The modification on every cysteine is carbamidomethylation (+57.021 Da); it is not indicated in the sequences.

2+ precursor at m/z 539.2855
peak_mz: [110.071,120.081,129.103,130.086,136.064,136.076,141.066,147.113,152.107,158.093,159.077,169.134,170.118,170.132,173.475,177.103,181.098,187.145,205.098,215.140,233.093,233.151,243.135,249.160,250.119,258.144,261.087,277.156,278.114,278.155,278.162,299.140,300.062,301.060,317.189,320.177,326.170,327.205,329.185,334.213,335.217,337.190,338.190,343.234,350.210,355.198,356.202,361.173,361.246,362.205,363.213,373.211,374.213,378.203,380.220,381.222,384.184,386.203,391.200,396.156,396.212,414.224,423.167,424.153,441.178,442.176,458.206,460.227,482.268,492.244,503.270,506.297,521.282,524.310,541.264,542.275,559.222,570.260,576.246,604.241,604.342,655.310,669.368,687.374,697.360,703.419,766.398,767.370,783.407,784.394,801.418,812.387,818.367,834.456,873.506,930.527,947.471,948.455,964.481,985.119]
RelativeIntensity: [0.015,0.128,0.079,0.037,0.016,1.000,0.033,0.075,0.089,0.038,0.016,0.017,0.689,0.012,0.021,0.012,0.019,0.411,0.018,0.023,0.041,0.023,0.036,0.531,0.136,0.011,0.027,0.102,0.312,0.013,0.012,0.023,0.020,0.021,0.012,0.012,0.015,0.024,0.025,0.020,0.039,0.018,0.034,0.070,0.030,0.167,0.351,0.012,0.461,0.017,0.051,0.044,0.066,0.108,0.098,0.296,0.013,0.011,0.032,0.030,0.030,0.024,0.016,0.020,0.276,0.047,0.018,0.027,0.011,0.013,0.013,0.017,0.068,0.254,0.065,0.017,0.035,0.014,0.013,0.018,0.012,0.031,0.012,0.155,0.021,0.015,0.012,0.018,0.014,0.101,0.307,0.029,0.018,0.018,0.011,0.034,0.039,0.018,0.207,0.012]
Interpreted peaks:
ion	m/z
immonium Y	136.076
a2	249.160
y2	361.246
y5	801.418
YNY internal	441.178
y3	524.310
y6	964.481
y4	687.374
b2	277.156
y5-NH3	784.394
y1-H2O	129.103
y1	147.113
y2-H2O	343.234
YYK(hib) internal	541.264
y1-NH3	130.086
b3	391.200
NYYK(hib) internal	655.310
YNYY internal	604.241
y3-H2O	506.297
y4-H2O	669.368
Potential peptides:
#1 IYNYYK(hib)K (confidence 0.90)
PTMs: hydroxyisobutyrylation on K6
Molecular formula: C53H76N10O14
Theoretical neutral mass: 1076.5542 Da
Cleavages seen: 6 of 6
Protein's organism: Mus musculus
Residues whose order the peaks leave open: none

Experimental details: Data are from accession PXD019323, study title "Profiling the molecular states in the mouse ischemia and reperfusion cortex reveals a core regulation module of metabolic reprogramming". The origin of the sample is Mus musculus. Digestion enzyme: trypsin. Setup: Q Exactive Plus, HCD.